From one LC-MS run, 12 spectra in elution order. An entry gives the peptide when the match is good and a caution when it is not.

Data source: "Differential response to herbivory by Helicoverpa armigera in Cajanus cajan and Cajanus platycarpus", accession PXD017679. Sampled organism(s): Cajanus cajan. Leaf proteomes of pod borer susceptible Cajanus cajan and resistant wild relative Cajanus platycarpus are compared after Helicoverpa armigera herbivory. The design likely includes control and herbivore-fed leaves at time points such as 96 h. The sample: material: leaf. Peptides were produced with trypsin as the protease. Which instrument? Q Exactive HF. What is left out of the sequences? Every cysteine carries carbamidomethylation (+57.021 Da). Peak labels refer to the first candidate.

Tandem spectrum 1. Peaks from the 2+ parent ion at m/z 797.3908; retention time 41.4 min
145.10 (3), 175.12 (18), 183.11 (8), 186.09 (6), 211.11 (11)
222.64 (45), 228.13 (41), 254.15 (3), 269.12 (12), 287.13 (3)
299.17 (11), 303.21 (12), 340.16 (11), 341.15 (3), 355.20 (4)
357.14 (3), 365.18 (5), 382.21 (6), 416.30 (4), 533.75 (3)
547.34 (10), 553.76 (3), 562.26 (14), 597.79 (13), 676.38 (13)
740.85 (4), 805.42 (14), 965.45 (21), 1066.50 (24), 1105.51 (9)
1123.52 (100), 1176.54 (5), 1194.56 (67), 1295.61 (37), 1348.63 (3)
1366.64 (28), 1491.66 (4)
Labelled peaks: 175.12 -> y1 | 186.09 -> internal NA | 211.11 -> b2-NH3 | 228.13 -> b2 | 269.12 -> internal NAT-H2O | 287.13 -> internal NAT | 299.17 -> b3 | 303.21 -> y2 | 382.21 -> b4-H2O | 416.30 -> y3 | 533.75 -> y8 2+ | 547.34 -> y4 | 562.26 -> y9 2+ | 597.79 -> y10 2+ | 676.38 -> y5 | 740.85 -> y13 2+ | 805.42 -> y6 | 965.45 -> y7 | 1066.50 -> y8 | 1105.51 -> y9-H2O | 1123.52 -> y9 | 1176.54 -> y10-H2O | 1194.56 -> y10 | 1295.61 -> y11 | 1348.63 -> y12-H2O | 1366.64 -> y12
Call: LNATAGTCEEMIKR [99%]

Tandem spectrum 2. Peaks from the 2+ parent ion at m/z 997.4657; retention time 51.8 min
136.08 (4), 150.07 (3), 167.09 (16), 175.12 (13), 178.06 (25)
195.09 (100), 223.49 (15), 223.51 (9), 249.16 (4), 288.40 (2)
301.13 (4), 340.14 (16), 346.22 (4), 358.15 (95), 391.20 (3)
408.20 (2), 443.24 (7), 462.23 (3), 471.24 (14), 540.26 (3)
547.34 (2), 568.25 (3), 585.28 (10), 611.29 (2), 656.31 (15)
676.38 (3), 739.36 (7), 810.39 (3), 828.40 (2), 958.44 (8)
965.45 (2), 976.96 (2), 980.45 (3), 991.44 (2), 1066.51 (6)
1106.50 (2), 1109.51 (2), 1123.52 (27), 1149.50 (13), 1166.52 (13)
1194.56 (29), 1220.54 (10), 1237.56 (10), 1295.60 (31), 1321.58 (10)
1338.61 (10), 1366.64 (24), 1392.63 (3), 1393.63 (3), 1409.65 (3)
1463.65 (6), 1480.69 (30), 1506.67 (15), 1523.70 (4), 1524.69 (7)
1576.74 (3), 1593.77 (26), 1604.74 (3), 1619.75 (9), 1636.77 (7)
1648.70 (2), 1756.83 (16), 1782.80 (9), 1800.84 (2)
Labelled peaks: -
Call: no peptide assigned

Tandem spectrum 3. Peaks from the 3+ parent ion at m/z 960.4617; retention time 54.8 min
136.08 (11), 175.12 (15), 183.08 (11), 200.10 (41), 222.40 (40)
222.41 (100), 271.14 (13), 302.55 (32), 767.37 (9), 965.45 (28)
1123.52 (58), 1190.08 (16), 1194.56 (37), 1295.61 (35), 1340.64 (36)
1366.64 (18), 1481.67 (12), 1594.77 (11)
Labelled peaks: 136.08 -> imm(Y) | 175.12 -> y1 | 183.08 -> b2-NH3 | 200.10 -> b2 | 271.14 -> b3 | 965.45 -> y7 | 1123.52 -> y9 | 1190.08 -> y21 2+ | 1194.56 -> y10 | 1295.61 -> y11 | 1340.64 -> y24 2+ | 1366.64 -> y12 | 1481.67 -> y13 | 1594.77 -> y14
Call: AQAETGEIKGHYLN[+0.9840]ATAGTCEEMIKR [85%]

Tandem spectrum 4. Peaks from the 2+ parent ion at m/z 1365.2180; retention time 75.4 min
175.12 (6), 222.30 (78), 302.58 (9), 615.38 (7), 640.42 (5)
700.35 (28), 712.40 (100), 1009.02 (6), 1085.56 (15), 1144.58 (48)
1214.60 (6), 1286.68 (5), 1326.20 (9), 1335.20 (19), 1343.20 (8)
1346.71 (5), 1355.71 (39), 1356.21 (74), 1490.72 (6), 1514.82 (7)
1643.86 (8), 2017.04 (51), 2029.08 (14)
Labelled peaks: 175.12 -> y1 | 700.35 -> y6 | 712.40 -> b6 | 1009.02 -> y17 2+ | 1085.56 -> y9 | 1144.58 -> y19 2+ | 1214.60 -> y10 | 1355.71 -> precursor-H2O 2+ | 1356.21 -> precursor-NH3 2+ | 1490.72 -> y12 | 1514.82 -> b13 | 1643.86 -> b14 | 2017.04 -> y17 | 2029.08 -> b17
Call: ILVDRDPIKTSFEEWAKPGHFSR picked at isotope +1 [90%]

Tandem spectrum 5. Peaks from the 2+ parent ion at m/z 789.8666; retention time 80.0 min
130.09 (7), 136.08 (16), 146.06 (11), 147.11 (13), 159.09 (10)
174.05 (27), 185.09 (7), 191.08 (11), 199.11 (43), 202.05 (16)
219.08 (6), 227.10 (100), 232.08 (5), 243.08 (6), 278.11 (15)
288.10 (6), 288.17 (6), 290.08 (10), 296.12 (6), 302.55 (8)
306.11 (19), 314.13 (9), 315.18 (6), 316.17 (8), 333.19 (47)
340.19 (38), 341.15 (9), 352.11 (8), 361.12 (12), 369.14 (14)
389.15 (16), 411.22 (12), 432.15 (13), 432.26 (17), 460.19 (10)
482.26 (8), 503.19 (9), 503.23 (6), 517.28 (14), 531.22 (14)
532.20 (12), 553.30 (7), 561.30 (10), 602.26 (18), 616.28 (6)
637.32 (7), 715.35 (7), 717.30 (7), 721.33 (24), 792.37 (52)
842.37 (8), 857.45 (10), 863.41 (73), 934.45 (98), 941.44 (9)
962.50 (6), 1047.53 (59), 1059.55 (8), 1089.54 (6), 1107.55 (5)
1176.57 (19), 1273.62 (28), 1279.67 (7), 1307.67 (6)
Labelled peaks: 130.09 -> y1-NH3 | 147.11 -> y1 | 159.09 -> imm(W) | 185.09 -> internal SP | 191.08 -> a1 | 199.11 -> internal PE-CO | 227.10 -> internal PE | 232.08 -> internal AC | 278.11 -> a2 | 288.10 -> b2-H2O | 290.08 -> internal CE | 296.12 -> internal SPE-H2O | 306.11 -> b2 | 314.13 -> internal SPE | 315.18 -> y2-H2O | 316.17 -> y2-NH3 | 333.19 -> y2 | 340.19 -> internal PEL | 361.12 -> internal ACE | 389.15 -> internal CEV | 411.22 -> internal PELA | 432.15 -> internal AACE | 432.26 -> y3 | 460.19 -> internal ACEV | 482.26 -> internal PELAA | 532.20 -> b4 | 553.30 -> internal PELAAA | 561.30 -> y4 | 637.32 -> y11 2+ | 721.33 -> y5 | 792.37 -> y6 | 863.41 -> y7 | 934.45 -> y8 | 1047.53 -> y9 | 1176.57 -> y10 | 1273.62 -> y11
Call: W[+31.9898]SPELAAACEVWK [90%]

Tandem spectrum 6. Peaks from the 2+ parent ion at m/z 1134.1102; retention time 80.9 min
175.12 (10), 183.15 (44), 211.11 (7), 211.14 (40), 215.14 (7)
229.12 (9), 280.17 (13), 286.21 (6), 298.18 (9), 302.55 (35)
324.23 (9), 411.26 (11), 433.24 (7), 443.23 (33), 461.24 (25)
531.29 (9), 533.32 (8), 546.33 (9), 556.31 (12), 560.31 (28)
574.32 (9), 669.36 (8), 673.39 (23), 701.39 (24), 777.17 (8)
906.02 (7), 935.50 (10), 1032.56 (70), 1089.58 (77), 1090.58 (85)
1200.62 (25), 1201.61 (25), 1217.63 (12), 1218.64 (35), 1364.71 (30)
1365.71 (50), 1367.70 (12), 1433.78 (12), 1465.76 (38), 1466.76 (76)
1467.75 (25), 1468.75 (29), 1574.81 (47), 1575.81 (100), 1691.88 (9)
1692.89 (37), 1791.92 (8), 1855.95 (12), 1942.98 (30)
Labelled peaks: 175.12 -> y1 | 183.15 -> a2 | 211.11 -> internal VE-H2O | 211.14 -> b2 | 229.12 -> internal VE | 280.17 -> internal PIS-H2O | 298.18 -> internal PIS | 324.23 -> b3 | 411.26 -> b4 | 461.24 -> internal PISY | 531.29 -> y4 | 546.33 -> a5 | 556.31 -> b5-H2O | 560.31 -> internal PISYV | 574.32 -> b5 | 673.39 -> b6 | 701.39 -> y6 | 935.50 -> y8 | 1032.56 -> y9 | 1089.58 -> y10 | 1090.58 -> y10 13C | 1200.62 -> y11-NH3 | 1201.61 -> y11-NH3 13C | 1217.63 -> y11 | 1218.64 -> y11 13C | 1364.71 -> y12 | 1365.71 -> y12 13C | 1465.76 -> y13 | 1466.76 -> y13 13C
Call: IPISYVKTFQGPPHGIQVER picked at isotope +1 [40%]

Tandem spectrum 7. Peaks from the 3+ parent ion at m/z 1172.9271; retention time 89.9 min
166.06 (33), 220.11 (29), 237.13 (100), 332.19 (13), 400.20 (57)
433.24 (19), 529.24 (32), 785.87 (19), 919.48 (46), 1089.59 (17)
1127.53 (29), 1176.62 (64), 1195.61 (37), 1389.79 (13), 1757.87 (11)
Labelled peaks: 237.13 -> b2 | 332.19 -> y4 | 400.20 -> b3 | 433.24 -> y5 | 529.24 -> b4 | 919.48 -> y11 | 1089.59 -> y13 | 1127.53 -> b10 | 1176.62 -> y14
Call: VHYETTGPEIWEGTGGKVDALVSGIGTGGTITGAGK picked at isotope +1 [90%]

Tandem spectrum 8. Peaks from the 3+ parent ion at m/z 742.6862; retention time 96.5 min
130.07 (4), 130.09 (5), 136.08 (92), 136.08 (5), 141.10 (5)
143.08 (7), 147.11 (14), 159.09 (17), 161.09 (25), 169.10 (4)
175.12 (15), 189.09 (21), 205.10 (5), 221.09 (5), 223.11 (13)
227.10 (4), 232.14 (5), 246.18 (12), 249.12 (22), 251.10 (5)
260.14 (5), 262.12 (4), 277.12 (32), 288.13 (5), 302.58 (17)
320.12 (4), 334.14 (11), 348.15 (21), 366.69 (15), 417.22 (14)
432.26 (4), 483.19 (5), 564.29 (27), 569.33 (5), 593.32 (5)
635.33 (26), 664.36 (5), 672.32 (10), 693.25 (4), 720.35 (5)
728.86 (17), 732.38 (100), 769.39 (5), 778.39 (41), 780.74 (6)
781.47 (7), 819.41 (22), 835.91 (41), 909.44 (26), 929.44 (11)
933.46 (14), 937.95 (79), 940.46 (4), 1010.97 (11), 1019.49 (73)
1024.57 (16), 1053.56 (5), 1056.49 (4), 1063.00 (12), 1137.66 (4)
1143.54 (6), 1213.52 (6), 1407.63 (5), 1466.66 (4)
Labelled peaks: -
Call: unknown

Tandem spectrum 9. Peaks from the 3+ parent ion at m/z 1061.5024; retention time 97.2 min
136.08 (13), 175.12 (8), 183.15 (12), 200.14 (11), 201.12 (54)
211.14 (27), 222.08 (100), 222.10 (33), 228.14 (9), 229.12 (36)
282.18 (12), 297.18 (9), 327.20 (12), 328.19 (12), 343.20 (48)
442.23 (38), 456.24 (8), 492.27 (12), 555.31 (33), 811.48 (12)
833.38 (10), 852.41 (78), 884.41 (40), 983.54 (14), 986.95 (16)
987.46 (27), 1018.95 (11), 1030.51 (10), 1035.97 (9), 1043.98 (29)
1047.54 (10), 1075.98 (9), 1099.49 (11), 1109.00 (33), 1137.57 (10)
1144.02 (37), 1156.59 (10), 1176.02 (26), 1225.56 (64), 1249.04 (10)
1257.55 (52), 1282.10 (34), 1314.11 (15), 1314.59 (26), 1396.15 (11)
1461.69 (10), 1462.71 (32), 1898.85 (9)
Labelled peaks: 136.08 -> imm(Y) | 175.12 -> y1 | 201.12 -> a2 | 229.12 -> b2 | 327.20 -> internal LVN | 328.19 -> b3 | 442.23 -> b4 | 555.31 -> b5 | 811.48 -> y7-CH4SO | 852.41 -> y17-CH4SO 2+ | 884.41 -> y17 2+ | 983.54 -> y9-CH4SO | 986.95 -> y20-CH4SO 2+ | 987.46 -> y20-CH4SO 2+ 13C | 1018.95 -> y20 2+ | 1030.51 -> y9-NH3 | 1043.98 -> y21-CH4SO 2+ | 1047.54 -> y9 | 1075.98 -> y21 2+ | 1144.02 -> y23-CH4SO 2+ | 1176.02 -> y23 2+ | 1225.56 -> y24-CH4SO 2+ | 1249.04 -> y24-NH3 2+ | 1257.55 -> y24 2+
Call: DLVNILYAENGPDFGAASDGDGDRNM[+15.9949]ILGR picked at isotope +1 [90%]

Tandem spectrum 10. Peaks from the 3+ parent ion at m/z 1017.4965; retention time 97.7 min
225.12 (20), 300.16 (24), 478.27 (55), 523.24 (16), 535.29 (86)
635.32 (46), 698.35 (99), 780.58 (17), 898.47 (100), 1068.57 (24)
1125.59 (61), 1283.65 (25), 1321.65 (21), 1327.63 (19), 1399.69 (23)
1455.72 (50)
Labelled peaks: 478.27 -> y4 | 535.29 -> y5 | 698.35 -> y6 | 898.47 -> y8 | 1068.57 -> y10 | 1125.59 -> y11 | 1455.72 -> y15
Call: IIKDFMIQGGDFTEGN[+0.9840]GTGGISIYGPSFK [90%]

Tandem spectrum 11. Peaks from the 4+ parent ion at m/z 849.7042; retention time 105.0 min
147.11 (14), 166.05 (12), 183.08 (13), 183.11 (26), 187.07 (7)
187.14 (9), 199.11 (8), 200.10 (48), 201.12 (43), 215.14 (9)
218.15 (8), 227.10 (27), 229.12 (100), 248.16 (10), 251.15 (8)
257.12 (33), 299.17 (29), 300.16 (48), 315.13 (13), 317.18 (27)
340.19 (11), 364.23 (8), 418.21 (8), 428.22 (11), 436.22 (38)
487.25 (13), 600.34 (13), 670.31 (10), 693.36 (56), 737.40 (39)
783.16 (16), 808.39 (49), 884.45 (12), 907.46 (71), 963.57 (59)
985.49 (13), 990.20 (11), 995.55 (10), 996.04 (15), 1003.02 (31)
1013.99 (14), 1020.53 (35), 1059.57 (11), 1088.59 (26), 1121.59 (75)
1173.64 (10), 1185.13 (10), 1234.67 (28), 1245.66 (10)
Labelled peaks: 147.11 -> y1 | 187.07 -> internal DA | 187.14 -> internal TL-CO | 199.11 -> internal PE-CO | 200.10 -> internal AQ | 201.12 -> a2 | 215.14 -> internal TL | 227.10 -> internal PE | 229.12 -> b2 | 248.16 -> y2 | 251.15 -> internal IH | 300.16 -> b3 | 315.13 -> internal DAQ | 340.19 -> internal PEL | 364.23 -> internal IHI | 418.21 -> y4-H2O | 428.22 -> b4 | 436.22 -> y4 | 487.25 -> internal PELF | 600.34 -> internal PELFI | 670.31 -> internal PDKTNN | 693.36 -> y7 | 737.40 -> internal PELFIH | 808.39 -> y8 | 907.46 -> y9 | 1003.02 -> y19 2+ | 1020.53 -> y10 | 1059.57 -> y20 2+ | 1121.59 -> y11 | 1234.67 -> y12
Call: LDAQPELFIHIIPDKTNNTLTIVDSGIGMTK picked at isotope +1 [90%]

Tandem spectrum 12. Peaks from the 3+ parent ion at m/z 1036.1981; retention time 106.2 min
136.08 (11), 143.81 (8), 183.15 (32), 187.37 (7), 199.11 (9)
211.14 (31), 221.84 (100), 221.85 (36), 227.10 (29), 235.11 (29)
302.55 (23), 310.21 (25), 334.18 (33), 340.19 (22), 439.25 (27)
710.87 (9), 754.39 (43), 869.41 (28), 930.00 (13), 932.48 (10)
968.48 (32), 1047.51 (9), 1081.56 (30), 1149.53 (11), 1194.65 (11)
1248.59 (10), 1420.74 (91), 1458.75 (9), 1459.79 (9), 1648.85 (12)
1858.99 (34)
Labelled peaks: 136.08 -> imm(Y) | 183.15 -> internal PI-CO | 199.11 -> internal EP-CO | 211.14 -> internal PI | 227.10 -> internal EP | 235.11 -> b2 | 310.21 -> internal LVP | 334.18 -> b3 | 340.19 -> internal PEI | 439.25 -> internal PIVE | 710.87 -> y13 2+ | 754.39 -> y7 | 869.41 -> y8 | 930.00 -> y17 2+ | 968.48 -> y9 | 1081.56 -> y10 | 1149.53 -> b10 | 1194.65 -> y11 | 1248.59 -> b11 | 1420.74 -> y13 | 1648.85 -> y15 | 1858.99 -> y17
Call: YAVICQEN[+0.9840]GLVPIVEPEILVDGAHDINK [85%]; YAVICQ[+0.9840]ENGLVPIVEPEILVDGAHDINK [5%]
Too few site-determining ions to place the modification firmly.